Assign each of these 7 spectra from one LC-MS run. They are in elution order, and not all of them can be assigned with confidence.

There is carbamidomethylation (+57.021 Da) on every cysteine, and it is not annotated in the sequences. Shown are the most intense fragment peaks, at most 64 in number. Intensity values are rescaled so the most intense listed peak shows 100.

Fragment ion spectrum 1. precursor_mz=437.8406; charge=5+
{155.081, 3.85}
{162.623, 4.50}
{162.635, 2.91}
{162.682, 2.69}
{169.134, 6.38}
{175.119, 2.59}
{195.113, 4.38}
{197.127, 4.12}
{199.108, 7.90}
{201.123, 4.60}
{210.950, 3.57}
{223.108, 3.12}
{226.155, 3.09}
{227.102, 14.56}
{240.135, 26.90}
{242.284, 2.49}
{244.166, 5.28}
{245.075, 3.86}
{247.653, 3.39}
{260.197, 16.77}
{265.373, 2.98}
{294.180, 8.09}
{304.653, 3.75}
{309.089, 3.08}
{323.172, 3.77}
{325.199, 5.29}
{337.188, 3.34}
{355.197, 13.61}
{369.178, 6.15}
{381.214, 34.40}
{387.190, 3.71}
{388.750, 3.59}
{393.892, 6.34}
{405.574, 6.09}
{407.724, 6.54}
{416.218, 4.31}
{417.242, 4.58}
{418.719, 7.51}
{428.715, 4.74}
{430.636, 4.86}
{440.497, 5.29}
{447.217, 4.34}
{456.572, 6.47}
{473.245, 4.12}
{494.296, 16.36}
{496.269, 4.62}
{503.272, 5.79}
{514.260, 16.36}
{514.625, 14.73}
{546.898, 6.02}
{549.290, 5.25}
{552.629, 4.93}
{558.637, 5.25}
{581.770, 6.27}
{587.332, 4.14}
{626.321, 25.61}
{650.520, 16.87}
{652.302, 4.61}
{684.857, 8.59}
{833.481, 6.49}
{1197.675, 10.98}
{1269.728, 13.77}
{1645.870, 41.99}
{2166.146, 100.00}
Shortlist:
#1 EKEKEPEKPEKPEILSFK 0.90
Identified fragments:
294.180 → y2
381.214 → y3
494.296 → y4
247.653 → y4(2+)
833.481 → y7
417.242 → y7(2+)
514.625 → y13(3+)
387.190 → b3
240.135 → b2-18
369.178 → b3-18
626.321 → b5-18
337.188 → internal-KEP-18
355.197 → internal-KEP

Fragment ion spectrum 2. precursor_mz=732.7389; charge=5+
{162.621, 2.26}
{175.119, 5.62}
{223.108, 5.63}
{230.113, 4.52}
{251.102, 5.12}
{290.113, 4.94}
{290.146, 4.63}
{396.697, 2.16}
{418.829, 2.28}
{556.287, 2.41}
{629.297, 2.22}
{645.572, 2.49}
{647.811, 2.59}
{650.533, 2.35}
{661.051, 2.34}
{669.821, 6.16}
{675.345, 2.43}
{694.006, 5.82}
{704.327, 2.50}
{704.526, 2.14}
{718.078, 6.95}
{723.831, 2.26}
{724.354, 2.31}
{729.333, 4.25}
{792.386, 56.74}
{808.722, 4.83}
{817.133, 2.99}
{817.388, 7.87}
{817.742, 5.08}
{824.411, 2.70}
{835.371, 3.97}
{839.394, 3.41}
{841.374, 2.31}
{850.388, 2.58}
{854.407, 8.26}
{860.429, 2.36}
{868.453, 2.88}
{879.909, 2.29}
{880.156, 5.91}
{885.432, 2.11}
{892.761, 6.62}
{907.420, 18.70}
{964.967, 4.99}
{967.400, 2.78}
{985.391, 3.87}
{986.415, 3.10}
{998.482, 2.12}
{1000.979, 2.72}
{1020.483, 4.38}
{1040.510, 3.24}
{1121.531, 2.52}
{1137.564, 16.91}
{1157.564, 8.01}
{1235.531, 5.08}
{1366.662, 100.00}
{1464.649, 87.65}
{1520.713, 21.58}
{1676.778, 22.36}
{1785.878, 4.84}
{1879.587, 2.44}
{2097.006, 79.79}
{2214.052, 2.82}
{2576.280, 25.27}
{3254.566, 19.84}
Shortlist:
#1 GSYSSQHTHPGPELRPLQS[Phospho]PEHHIDPIYEDR 0.65
#2 GSYSS[Phospho]QHTHPGPELRPLQSPEHHIDPIYEDR 0.10
#3 GSYS[Phospho]SQHTHPGPELRPLQSPEHHIDPIYEDR 0.05
#4 GSYSSQHT[Phospho]HPGPELRPLQSPEHHIDPIYEDR 0.05
Localization is not certain.
Protein: Catenin delta-2 isoform X1 (ctnnd2a, A0A6P6J7J8)
Identified fragments, taking the likeliest candidate:
175.119 → y1
290.146 → y2
792.386 → y6
396.697 → y6(2+)
907.420 → y7
1157.564 → y9
647.811 → y10(2+)
1520.713 → y12
808.722 → y19(3+)
1676.778 → y28(2+)
3254.566 → y28-98
290.113 → b3-18
967.400 → b9-18
729.333 → prec-17(5+)

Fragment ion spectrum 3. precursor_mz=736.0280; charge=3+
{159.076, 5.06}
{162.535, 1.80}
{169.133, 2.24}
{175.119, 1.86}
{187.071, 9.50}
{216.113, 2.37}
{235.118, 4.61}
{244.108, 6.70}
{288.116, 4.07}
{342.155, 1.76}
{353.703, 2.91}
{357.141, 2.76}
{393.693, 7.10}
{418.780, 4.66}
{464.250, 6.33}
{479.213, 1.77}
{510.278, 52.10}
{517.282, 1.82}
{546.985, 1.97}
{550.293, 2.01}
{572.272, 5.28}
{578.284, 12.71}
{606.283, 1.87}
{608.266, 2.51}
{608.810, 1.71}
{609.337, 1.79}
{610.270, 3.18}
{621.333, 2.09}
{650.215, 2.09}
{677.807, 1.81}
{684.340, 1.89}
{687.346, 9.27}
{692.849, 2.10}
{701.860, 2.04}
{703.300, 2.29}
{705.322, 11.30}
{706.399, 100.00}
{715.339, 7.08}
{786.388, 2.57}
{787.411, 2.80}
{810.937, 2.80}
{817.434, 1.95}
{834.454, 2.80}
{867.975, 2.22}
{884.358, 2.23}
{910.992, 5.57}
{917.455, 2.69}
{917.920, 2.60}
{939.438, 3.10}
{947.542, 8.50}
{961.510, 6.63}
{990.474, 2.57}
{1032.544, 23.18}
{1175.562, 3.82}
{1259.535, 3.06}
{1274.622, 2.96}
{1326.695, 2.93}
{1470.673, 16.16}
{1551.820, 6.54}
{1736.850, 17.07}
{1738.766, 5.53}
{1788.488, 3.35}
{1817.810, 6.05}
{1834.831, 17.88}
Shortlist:
#1 GETSLS[Phospho]PQHLELQPVPHTR 0.95
Protein: Signal-induced proliferation-associated 1-like protein 1 isoform X1 (LOC113120890, A0A6P6RMN9)
Identified fragments:
175.119 → y1
510.278 → y4
609.337 → y5
706.399 → y6
353.703 → y6(2+)
834.454 → y7
947.542 → y8
1551.820 → y13
187.071 → b2
288.116 → b3
1259.535 → b11
817.434 → y7-17
810.937 → y14-98(2+)
910.992 → y16-98(2+)
961.510 → y17-98(2+)
357.141 → b4-18
1274.622 → b12-98
677.807 → b12-18(2+)
701.860 → b13-98(2+)
159.076 → a2
235.118 → internal-PH

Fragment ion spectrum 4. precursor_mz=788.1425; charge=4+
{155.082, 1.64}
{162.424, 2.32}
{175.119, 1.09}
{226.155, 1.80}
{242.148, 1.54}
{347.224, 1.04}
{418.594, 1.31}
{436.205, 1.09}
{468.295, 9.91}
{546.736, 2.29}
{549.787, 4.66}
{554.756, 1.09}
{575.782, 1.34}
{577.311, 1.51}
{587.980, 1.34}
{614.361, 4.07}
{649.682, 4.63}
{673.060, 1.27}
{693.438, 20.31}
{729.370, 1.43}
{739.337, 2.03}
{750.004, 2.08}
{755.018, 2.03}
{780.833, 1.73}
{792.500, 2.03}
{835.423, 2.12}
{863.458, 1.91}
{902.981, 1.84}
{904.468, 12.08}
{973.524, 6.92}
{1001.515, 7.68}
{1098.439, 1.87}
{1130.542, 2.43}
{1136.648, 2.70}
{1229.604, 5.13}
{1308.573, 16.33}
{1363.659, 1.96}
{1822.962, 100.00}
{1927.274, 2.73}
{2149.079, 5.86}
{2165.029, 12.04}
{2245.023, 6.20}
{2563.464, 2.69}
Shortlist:
#1 GTLIHQAGGS[Phospho]PPMPGASSSSLTNEVPKPPVR 0.80
#2 GT[Phospho]LIHQAGGSPPMPGASSSSLTNEVPKPPVR 0.05
Localization is not certain.
Protein: Regulatory-associated protein of mTOR (rptor, A0A6P6MV59)
Identified fragments, taking the likeliest candidate:
175.119 → y1
468.295 → y4
693.438 → y6
347.224 → y6(2+)
792.500 → y7
1136.648 → y10
863.458 → y17(2+)
1822.962 → y18
902.981 → y18-18(2+)
904.468 → b10-98
1001.515 → b11-98
549.787 → b12-98(2+)
1229.604 → b13-98
1130.542 → b24-98(2+)
155.082 → internal-PG
226.155 → internal-PK

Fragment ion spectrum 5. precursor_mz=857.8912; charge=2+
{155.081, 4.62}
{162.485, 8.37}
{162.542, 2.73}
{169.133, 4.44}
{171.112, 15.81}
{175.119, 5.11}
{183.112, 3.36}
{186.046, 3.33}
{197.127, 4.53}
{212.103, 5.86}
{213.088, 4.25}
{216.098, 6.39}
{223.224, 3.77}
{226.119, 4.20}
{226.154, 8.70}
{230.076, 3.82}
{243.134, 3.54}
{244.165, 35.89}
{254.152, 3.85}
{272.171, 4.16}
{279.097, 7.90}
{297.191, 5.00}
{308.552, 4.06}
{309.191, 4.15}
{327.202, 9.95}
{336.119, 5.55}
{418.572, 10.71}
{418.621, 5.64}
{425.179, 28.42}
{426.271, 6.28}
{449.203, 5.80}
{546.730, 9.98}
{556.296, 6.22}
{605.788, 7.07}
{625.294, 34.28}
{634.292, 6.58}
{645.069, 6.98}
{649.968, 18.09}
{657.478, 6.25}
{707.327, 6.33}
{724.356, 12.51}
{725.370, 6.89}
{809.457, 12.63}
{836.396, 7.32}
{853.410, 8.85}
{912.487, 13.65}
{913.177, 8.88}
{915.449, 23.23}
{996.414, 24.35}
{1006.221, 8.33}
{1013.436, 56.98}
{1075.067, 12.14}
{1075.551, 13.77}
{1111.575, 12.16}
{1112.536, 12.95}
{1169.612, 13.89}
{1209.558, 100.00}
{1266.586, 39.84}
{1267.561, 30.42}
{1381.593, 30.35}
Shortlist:
#1 GLYDGPVCEVTVT[Phospho]PK 0.99
Identified fragments:
244.165 → y2
425.179 → y3
625.294 → y5
724.356 → y6
853.410 → y7
1013.436 → y8
1209.558 → y10
1266.586 → y11
1381.593 → y12
171.112 → b2
449.203 → b4
226.154 → y2-18
327.202 → y3-98
426.271 → y4-98
707.327 → y6-17
915.449 → y8-98
996.414 → y8-17
1111.575 → y10-98
556.296 → y10-98(2+)
155.081 → internal-GP
169.133 → internal-PV-28
197.127 → internal-PV
279.097 → internal-YD
336.119 → internal-YDG

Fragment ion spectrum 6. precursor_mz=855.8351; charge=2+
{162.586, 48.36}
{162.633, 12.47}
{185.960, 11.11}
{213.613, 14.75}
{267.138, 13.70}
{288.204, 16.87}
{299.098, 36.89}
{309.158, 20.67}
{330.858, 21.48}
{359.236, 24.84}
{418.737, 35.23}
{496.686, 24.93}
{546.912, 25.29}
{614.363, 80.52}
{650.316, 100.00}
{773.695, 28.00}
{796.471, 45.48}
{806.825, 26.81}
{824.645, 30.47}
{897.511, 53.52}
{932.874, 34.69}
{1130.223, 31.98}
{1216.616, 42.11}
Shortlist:
#1 NDS[Phospho]MGMTLS[Phospho]PSAALR 0.90
Protein: Mitochondrial fission factor (LOC113058631, A0A6P6LG34)
Identified fragments:
288.204 → y2
359.236 → y3
614.363 → y6
796.471 → y8-98
897.511 → y9-98
1216.616 → y12-98
299.098 → b3-98

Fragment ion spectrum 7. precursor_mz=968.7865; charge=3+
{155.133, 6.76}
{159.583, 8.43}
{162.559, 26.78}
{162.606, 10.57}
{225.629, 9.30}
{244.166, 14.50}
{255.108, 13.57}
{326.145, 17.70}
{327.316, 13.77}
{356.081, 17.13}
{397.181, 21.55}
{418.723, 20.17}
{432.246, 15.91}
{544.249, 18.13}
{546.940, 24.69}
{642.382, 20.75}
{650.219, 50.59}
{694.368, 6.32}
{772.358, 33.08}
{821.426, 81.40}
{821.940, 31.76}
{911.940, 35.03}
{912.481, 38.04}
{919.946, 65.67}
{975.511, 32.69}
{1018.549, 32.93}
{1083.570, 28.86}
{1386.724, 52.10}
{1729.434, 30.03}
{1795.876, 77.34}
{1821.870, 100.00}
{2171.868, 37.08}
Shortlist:
#1 AS[Phospho]GQAFEVILS[Phospho]PSAPDAKGEFPLSTPK 0.90
Protein: Stathmin (LOC113116145, A0A6P6R2A7)
Identified fragments:
244.166 → y2
432.246 → y4
642.382 → y6
975.511 → y9
1386.724 → y13
821.426 → y16(2+)
912.481 → y18-98(2+)
1018.549 → y20-98(2+)
326.145 → b4-98
397.181 → b5-98
544.249 → b6-98
772.358 → b8-98

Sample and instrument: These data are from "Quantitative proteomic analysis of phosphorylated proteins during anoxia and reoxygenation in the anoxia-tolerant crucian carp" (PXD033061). Sample species: Carassius carassius. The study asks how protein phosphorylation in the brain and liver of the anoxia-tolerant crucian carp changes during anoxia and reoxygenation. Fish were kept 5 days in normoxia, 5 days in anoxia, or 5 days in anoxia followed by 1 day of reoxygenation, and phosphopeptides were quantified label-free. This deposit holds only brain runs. Brain tissue lysed, acetone-precipitated, reduced, alkylated and trypsin-digested; phosphopeptides enriched on TiO2; nano-LC C18 50 cm, 180 min gradient; Q Exactive data-dependent top-10 HCD, label-free quantitation. Conditions of this sample: material: brain; extract: phosphopeptides (TiO2 enrichment). Enzyme: trypsin. Mass spectrometer: Q Exactive.